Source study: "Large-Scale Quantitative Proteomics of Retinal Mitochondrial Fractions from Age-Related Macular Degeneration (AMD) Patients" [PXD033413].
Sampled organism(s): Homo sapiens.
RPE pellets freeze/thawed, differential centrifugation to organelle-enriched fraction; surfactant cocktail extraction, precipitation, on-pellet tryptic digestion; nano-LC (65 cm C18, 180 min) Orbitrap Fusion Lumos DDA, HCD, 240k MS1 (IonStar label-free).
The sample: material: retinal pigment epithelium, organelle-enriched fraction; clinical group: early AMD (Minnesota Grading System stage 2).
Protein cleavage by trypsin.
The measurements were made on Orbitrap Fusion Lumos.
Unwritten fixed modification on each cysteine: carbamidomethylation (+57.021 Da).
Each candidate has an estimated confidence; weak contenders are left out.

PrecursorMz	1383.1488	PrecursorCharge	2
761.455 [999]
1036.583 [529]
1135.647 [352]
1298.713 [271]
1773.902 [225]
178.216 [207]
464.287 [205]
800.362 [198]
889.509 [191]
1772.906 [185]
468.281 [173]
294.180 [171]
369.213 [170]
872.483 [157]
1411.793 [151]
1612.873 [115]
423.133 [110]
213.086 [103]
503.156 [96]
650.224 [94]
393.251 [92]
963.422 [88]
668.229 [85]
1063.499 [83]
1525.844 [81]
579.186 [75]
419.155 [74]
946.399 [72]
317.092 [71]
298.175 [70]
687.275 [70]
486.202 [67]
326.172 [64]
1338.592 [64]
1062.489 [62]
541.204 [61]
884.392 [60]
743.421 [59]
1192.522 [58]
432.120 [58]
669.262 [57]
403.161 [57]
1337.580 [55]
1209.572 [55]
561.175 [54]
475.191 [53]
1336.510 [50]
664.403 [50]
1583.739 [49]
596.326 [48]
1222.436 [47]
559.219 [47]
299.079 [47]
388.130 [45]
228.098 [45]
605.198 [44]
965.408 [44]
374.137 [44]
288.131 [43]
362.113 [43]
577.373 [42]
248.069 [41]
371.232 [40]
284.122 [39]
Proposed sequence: FDCSSAPDICSNLYVFQPSLAVFK
How sure: very strong, 99%
Mods: only the fixed ones; Theoretical neutral mass: 2764.2877 Da; Precursor mass error: -1.7 ppm; Explained intensity: 69%; Cleavages seen: 16 of 23; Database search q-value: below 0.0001; Residues whose order the peaks leave open: F1-C3, S4-A6, P7-I9, F23-K24
Marked peaks: 294.18 y2 +FK; 393.25 y3 +V; 464.29 y4 +A; 577.37 y5 +L; 664.40 y6 +S; 761.46 y7 +P; 889.51 y8 +Q; 1036.58 y9 +F; 1135.65 y10 +V; 1298.71 y11 +Y; 1411.79 y12 +L; 1525.84 y13 +N; 1612.87 y14 +S; 1772.91 y15 +C; 423.13 b3 +FDC; 668.23 b6 +SSA; 872.48 y8-NH3; 579.19 b5-H2O; 650.22 b6-H2O; 213.09 internal PD; 248.07 internal CS; 284.12 internal APD; 298.18 internal PSL; 326.17 internal PDI; 362.11 internal CSN; 369.21 internal PSLA; 468.28 internal PSLAV; 486.20 internal PDIC; 687.28 internal PDICSN; 1773.90 y15 iso1